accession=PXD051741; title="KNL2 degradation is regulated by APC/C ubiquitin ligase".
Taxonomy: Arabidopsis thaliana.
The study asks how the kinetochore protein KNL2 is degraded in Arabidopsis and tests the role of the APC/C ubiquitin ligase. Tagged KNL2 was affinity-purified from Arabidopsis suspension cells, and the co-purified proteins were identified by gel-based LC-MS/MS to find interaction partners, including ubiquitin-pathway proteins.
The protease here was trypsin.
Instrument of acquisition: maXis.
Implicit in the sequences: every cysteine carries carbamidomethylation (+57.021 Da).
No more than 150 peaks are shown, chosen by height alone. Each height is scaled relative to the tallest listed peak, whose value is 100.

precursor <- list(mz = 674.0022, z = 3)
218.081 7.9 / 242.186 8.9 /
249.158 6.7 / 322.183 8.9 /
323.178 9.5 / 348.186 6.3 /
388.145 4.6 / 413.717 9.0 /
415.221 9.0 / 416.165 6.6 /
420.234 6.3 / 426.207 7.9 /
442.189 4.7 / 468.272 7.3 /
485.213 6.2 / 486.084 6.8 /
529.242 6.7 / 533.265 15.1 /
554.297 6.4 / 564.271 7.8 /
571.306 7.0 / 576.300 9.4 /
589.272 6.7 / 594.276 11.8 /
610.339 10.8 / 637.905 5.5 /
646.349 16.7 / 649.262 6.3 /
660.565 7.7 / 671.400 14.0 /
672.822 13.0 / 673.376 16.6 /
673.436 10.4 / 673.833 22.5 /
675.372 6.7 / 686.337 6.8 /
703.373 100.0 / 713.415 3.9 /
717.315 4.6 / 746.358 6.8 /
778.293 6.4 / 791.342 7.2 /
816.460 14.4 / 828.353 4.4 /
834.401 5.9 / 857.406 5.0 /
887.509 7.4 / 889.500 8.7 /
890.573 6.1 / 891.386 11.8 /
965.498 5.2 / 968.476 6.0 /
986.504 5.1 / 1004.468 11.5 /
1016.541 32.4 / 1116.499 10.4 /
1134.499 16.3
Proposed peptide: AEMTLDETLEALGLNANSK, probability 90%
Molecular formula: C84H142N22O33S
Mass error: +0.9 ppm
Matched intensity: 38%
Backbone bonds with an ion: 8 of 18
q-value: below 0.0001
Residues whose order the peaks leave open: A1-T8, N15-A16, N17-K19
Peak assignments: 703.373 y7, 1016.541 y10, 646.349 y6, 533.265 y5, 816.460 y8, 891.386 b8, 1004.468 b9, 415.221 TLEA internal, 887.509 y9, 686.337 y7-NH3, 348.186 y3